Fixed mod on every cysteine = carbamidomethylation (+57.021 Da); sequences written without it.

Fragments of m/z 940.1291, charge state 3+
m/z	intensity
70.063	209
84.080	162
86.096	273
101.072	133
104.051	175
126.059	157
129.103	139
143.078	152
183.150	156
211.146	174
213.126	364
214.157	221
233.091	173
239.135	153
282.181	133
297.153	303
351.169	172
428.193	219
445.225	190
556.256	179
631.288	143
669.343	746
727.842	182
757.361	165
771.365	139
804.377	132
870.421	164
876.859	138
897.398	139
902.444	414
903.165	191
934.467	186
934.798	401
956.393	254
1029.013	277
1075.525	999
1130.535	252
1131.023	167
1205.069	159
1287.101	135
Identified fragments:
y20++: 1075.53
y22++ +MQ: 1205.07
b2 +IP: 211.15
b3 +A: 282.18
b6 +QMQ: 669.34
y1-H2O: 129.10
y21-H2O++: 1130.54
y21-NH3++: 1131.02
a2: 183.15
prec-NH3+++: 934.47
internal PAQMQ: 556.26
imm P: 70.06
imm K-NH3: 84.08
imm L/I: 86.10
imm Q: 101.07
imm M: 104.05
prec-NH3+++ isotope: 934.80
Suggested sequence: IPAQMQPTASMTNTSPQTRPVAMMTK, probability 60%

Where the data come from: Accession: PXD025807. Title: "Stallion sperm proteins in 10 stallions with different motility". Sample from Equus caballus. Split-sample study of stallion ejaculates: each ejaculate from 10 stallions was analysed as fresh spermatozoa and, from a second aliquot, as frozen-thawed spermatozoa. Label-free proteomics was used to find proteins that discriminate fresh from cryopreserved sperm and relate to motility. Experimental condition: material: spermatozoa; method: reversed-phase UHPLC, positive ESI, Q-TOF, auto MS/MS, label-free. Digestion protease: trypsin. The fragmentation method was CID.